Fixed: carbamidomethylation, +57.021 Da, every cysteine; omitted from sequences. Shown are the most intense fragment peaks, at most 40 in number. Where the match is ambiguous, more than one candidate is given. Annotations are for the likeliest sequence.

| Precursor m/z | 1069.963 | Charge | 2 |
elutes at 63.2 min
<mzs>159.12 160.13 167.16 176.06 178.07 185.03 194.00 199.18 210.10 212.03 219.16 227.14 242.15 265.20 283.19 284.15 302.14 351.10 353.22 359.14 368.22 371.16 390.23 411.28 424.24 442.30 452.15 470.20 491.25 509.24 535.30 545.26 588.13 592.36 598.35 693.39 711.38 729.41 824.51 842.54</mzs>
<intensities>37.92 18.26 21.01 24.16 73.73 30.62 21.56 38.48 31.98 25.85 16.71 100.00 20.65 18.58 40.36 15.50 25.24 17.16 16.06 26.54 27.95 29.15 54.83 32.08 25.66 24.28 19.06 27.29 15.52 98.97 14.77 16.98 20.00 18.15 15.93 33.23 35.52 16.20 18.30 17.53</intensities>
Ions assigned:
283.19 → y2 +YT
509.24 → y4 +PE
693.39 → y6 +PS
302.14 → b3 +EGD
729.41 → b7
842.54 → b8 +L
265.20 → y2-H2O
491.25 → y4-H2O
371.16 → b4-H2O
470.20 → b5-H2O
598.35 → b6-H2O
711.38 → b7-H2O
824.51 → b8-H2O
159.12 → a2
Peptide matches: {"EGDSVQLLCQGDGSPSPEYT": "90%"}
Elemental formula: C88H135N23O37S
Calculated mass: 2137.9110 Da
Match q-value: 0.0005
Measured neutral mass: 2137.911 Da
Cleavage: one end was not made by the enzyme
Order not fixed by the main ion series: E1-D3, S4-L7, C9-S14, P15-S16, P17-E18, Y19-T20

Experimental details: Cleaved with trypsin. Fragmented using HCD. The fragment scans are low resolution (about ±0.5 m/z).